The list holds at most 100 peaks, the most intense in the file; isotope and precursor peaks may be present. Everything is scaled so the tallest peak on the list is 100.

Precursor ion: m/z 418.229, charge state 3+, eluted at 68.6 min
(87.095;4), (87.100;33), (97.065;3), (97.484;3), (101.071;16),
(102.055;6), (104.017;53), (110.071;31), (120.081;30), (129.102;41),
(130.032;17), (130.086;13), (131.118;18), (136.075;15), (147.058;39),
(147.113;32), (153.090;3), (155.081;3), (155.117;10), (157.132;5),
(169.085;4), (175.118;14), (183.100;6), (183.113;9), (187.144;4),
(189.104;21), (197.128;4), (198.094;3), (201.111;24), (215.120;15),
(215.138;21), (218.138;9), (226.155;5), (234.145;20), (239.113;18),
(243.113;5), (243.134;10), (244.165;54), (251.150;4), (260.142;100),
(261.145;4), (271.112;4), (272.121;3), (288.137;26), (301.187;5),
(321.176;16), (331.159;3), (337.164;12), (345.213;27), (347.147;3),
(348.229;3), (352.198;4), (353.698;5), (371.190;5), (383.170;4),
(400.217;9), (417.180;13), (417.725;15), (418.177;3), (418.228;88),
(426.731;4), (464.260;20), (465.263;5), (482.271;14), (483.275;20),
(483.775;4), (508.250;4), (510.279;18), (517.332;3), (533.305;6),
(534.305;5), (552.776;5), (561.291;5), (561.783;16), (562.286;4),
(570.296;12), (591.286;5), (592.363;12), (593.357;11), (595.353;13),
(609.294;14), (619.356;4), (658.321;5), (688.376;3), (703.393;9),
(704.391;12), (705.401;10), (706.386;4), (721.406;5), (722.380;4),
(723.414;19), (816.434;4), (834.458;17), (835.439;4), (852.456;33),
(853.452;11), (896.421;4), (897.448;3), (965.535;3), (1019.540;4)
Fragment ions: y(1) +K at 147.11, y(2) +P at 244.17, y(3) +T at 345.21, y(4) +H at 482.27, y(5) +L at 595.35, y(6) +Q at 723.41, y(7) +E at 852.46, y(7)++ at 426.73, y(8) +L at 965.54, y(8)++ at 483.28, y(9)++ +C(pam) at 570.30, b(2) +IC(pam) at 288.14, b(5) +LEQ at 658.32, y(1)-H2O at 129.10, y(1)-NH3 at 130.09, y(2)-H2O at 226.16, y(4)-H2O at 464.26, y(6)-NH3 at 706.39, y(6)-NH3++ at 353.70, y(9)-H2O++ at 561.29, y(9)-NH3++ at 561.78, a(2) at 260.14, prec+++ at 418.23, int(LHT) at 352.20, int(LEQ) at 371.19, int(C(pam)LE) at 417.18, int(EQLH) at 508.25, Q immonium at 101.07, E immonium at 102.06, H immonium at 110.07, a(2) M+1 at 261.15, y(4)-H2O M+1 at 465.26, y(8)++ M+1 at 483.78, y(9)-NH3++ M+1 at 562.29, y(7) M+1 at 853.45
Putative peptide: IC(pam)LEQLHTPK (prob. 90%)
Chemical formula: C55H93N15O16S; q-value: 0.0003; Source protein: E3 ubiquitin-protein ligase TRIM56 (Trim56, Q80VI1); Taxon: Mus musculus; Residues the ladder does not order: none

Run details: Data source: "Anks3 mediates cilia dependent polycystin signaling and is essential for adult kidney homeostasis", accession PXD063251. Sample organism: Mus musculus. The sample: strain: Pkd1 flox/flox; Pax8rtTA; TetOCre; material: primary kidney cell culture; extract: anti-Anks3 immunoprecipitate, 75 kDa gel band. Digestion: trypsin. The instrument in this experiment was Q Exactive Plus.